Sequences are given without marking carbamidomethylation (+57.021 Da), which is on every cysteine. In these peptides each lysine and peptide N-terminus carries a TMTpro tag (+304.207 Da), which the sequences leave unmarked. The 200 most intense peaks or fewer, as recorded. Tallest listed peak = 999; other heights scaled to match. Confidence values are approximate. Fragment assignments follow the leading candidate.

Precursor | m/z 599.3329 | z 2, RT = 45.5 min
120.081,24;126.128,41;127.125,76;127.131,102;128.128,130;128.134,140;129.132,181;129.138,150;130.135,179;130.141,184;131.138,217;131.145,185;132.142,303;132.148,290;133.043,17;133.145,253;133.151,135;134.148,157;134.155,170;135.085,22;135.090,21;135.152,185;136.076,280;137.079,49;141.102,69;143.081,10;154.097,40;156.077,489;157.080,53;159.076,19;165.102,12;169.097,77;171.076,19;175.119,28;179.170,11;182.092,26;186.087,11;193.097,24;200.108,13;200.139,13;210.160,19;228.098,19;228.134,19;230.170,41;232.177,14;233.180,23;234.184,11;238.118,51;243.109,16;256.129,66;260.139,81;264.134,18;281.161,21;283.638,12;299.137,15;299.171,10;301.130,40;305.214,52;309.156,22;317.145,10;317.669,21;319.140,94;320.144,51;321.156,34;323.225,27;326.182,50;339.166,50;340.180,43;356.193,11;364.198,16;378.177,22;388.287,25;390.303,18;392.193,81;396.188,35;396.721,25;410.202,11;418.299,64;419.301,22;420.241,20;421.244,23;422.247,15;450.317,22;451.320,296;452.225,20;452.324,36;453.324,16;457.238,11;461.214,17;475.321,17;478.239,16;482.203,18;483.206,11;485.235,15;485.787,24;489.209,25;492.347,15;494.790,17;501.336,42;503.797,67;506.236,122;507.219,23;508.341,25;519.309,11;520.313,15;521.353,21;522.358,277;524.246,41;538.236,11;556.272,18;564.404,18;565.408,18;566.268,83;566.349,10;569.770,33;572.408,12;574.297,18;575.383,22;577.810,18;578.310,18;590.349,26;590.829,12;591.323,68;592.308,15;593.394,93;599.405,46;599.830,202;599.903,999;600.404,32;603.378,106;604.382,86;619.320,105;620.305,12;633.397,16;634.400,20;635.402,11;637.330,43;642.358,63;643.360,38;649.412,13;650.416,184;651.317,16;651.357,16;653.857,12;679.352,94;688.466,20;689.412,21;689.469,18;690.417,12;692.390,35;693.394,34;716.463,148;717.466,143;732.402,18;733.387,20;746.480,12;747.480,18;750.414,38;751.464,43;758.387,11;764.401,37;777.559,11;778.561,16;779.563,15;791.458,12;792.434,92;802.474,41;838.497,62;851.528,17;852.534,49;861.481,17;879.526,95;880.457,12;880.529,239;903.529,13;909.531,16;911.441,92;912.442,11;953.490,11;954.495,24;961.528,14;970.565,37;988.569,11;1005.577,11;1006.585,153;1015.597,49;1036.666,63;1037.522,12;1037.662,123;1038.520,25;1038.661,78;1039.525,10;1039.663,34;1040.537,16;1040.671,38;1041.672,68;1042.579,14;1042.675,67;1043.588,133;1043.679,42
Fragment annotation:
m/z 126.128: reporter
m/z 127.125: reporter
m/z 127.131: reporter
m/z 128.128: reporter
m/z 128.134: reporter
m/z 129.132: reporter
m/z 129.138: reporter
m/z 130.135: reporter
m/z 130.141: reporter
m/z 131.138: reporter
m/z 131.145: reporter
m/z 132.142: reporter
m/z 132.148: reporter
m/z 133.145: reporter
m/z 133.151: reporter
m/z 134.148: reporter
m/z 134.155: reporter
m/z 135.152: reporter
m/z 136.076: imm. Y
m/z 137.079: imm. Y 13C
m/z 156.077: y1
m/z 157.080: y1 13C
m/z 299.171: internal-GQL
m/z 301.130: y2-H2O
m/z 305.214: tag ion
m/z 319.140: y2
m/z 390.303: a1
m/z 418.299: b1
m/z 419.301: b1 13C
m/z 475.321: b2
m/z 482.203: y3
m/z 483.206: y3 13C
m/z 575.383: a3
m/z 603.378: b3
m/z 604.382: b3 13C
m/z 688.466: a4
m/z 689.469: a4 13C
m/z 716.463: b4
m/z 851.528: a5
m/z 879.526: b5
Ranking:
1. IGQLYYH, probability 90%
Chemical formula: C51[13C]7H85N11[15N]2O14 | Theoretical neutral mass: 1196.6514 Da | Mass error: -0.2 ppm | Share of listed intensity explained: 40% | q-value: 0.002 | From protein: Protein SCAI (Scai, Q8C8N2) | Protein positions: 130-136 | Species: Mus musculus | Observed mass: 1196.651 Da

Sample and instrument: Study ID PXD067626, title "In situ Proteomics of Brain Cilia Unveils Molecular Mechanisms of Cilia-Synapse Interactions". The sample comes from Mus musculus. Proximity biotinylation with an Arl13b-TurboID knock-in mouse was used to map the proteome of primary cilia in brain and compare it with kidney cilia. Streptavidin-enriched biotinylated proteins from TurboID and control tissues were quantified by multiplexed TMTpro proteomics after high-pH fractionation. Experimental condition: extract: streptavidin-enriched biotinylated proteins; fraction: fraction 6. Proteins were cut into peptides with trypsin. The experiment used HCD for fragmentation.